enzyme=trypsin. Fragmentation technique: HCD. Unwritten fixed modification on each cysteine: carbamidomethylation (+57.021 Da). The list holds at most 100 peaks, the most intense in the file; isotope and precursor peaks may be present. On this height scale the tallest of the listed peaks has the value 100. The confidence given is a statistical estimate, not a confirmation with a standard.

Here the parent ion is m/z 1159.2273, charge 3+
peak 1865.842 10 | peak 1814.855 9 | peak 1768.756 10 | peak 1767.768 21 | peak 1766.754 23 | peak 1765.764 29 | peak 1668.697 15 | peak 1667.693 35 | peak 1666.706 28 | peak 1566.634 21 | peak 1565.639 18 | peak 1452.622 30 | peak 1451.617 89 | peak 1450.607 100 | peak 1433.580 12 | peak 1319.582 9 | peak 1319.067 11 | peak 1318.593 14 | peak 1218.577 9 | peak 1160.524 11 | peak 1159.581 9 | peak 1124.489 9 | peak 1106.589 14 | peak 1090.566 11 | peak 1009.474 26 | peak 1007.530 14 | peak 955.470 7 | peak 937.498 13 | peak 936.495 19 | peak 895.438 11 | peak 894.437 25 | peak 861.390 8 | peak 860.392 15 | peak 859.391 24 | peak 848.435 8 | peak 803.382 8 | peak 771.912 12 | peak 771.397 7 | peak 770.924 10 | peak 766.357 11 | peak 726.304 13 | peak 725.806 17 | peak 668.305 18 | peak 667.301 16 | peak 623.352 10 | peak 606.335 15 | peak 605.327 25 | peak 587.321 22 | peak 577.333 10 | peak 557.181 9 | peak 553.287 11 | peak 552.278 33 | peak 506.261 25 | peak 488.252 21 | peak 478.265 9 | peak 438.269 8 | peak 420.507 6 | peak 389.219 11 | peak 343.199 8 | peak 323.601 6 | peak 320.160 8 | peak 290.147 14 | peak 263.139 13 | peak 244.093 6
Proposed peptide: YVGSVVPILNNAQNAAVVTDPNDDDQVDYVDR
How sure: high
Modifications: none
Molecular formula: C149H231N41O55
Calculated monoisotopic mass: 3474.6539 Da
Precursor error: +1.8 ppm
Share of listed intensity explained: 67%
Neutral mass: 3474.660 Da
Order not fixed by the main ion series: Y1-V2, S4-V5, P7-V17, P21-D23, Q26-V27, D31-R32
Peak labels:
244.093: int. DQ
263.139: b_2
290.147: y_2
320.160: b_3
343.199: int. VGSV
389.219: y_3
438.269: int. PILN
478.265: a_5
488.252: b_5-H2O
506.261: b_5
552.278: y_4
557.181: int. PNDDD
577.333: a_6
587.321: b_6-H2O
605.327: b_6
606.335: b_6 M+1
623.352: int. PILNNA
667.301: y_5
725.806: y_12^2
726.304: y_12^2 M+1
894.437: y_7
895.438: y_7 M+1
1009.474: y_8
1124.489: y_9
1433.580: y_12-NH3
1450.607: y_12
1451.617: y_12 M+1
1452.622: y_12 M+2
1565.639: y_13
1566.634: y_13 M+1
1666.706: y_14
1765.764: y_15
1766.754: y_15 M+1
1767.768: y_15 M+2